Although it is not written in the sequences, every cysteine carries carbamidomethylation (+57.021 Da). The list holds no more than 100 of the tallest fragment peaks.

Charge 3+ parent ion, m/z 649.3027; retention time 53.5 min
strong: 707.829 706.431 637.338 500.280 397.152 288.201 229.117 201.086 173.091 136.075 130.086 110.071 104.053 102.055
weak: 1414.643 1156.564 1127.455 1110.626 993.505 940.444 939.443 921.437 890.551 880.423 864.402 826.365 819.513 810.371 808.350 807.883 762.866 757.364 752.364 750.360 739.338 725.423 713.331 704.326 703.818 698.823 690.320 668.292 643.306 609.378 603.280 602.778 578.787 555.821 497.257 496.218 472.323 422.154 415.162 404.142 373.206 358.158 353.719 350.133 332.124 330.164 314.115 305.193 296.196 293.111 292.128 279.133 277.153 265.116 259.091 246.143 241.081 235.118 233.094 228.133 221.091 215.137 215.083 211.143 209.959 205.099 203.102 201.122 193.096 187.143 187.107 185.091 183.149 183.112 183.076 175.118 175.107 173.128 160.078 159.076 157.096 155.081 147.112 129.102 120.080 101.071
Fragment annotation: 175.12 = y1 +R; 288.20 = y2 +L; 500.28 = y4 +PD; 637.34 = y5 +H; 752.36 = y6 +D; 880.42 = y7 +Q; 993.51 = y8 +L; 497.26 = y8++; 1156.56 = y9 +Y; 578.79 = y9++; 643.31 = y10++ +E; 1414.64 = y11 +E; 707.83 = y11++; 757.36 = y12++ +V; 807.88 = y13++ +T; 201.09 = b2 +EA; 332.12 = b3 +M; 698.82 = y11-H2O++; 864.40 = y14-H2O++; 183.08 = b2-H2O; 314.12 = b3-H2O; 415.16 = b4-H2O; 102.06 = a1; 173.09 = a2; 173.13 = internal-TV-CO; 183.11 = internal-TV-H2O; 201.12 = internal-TV; 205.10 = internal-MT-CO; 215.08 = internal-MT-H2O; 229.12 = internal-VE; 233.09 = internal-MT; 235.12 = internal-HP; 241.08 = internal-EE-H2O; 259.09 = internal-EE; 265.12 = internal-EY-CO; 277.15 = internal-YL; 293.11 = internal-EY; 330.16 = internal-TVE; 358.16 = internal-VEE; 404.14 = internal-EEY-H2O; 422.15 = internal-EEY; 101.07 = imm. Q; 104.05 = imm. M; 110.07 = imm. H; 136.08 = imm. Y
Proposed sequence: EAMTVEEYLQDHPDLR
Certainty: 99%
Mods: none | Monoisotopic mass: 1944.8887 Da | Precursor mass error: -1.3 ppm | Explained intensity: 59% | Cleavages seen: 13 of 15 | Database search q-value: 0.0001 | Protein match: ATP synthase subunit d, mitochondrial (LOC116302693, A0A6P8ILQ7) | Position in protein: 129-144

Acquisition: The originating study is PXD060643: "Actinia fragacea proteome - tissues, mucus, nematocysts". Sample: Actinia fragacea. Sample details: extract: SDT buffer protein extract, trypsin digest. The sample was digested using trypsin. MS2 spectra: HCD, acquired on Q Exactive HF.